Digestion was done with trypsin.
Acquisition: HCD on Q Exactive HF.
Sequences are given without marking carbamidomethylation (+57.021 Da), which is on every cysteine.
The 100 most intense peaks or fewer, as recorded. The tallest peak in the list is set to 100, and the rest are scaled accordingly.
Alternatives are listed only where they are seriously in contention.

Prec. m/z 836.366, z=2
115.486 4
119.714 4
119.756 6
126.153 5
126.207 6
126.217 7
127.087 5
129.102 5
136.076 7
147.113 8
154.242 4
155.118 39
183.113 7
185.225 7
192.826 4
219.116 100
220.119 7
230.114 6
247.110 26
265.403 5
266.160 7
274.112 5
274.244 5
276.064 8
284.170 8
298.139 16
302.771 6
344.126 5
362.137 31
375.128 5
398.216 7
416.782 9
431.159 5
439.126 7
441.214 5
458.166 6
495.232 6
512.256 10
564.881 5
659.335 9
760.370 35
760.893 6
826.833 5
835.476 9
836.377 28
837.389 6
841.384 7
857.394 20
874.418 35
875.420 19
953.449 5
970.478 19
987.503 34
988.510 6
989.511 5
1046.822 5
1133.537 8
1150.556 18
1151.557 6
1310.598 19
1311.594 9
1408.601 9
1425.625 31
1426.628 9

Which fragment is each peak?
147.11 -> y1 +K, 284.17 -> y2 +H, 398.22 -> y3 +N, 512.26 -> y4 +N, 659.34 -> y5 +F, 760.37 -> y6 +T, 874.42 -> y7 +N, 987.50 -> y8 +L, 1150.56 -> y9 +Y, 1310.60 -> y10 +C, 1425.63 -> y11 +D, 247.11 -> b2 +M[+15.9949]V, 362.14 -> b3 +D, 129.10 -> y1-H2O, 266.16 -> y2-H2O, 495.23 -> y4-NH3, 857.39 -> y7-NH3, 970.48 -> y8-NH3, 1133.54 -> y9-NH3, 1408.60 -> y11-NH3, 183.11 -> b2-CH4SO, 298.14 -> b3-CH4SO, 344.13 -> b3-H2O, 458.17 -> b4-CH4SO, 219.12 -> a2, 276.06 -> int(DC), 439.13 -> int(DCY), 136.08 -> immonium Y, 220.12 -> a2+i, 875.42 -> y7+i, 988.51 -> y8+i, 989.51 -> y8+2i, 1151.56 -> y9+i, 1311.59 -> y10+i, 1426.63 -> y11+i

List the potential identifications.
M[+15.9949]VDCYLNTFNNHK (prob. 99%)

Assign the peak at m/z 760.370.
Ion y6 is the peak at m/z 760.370: the last 6 residues (TFNNHK), charge 1+.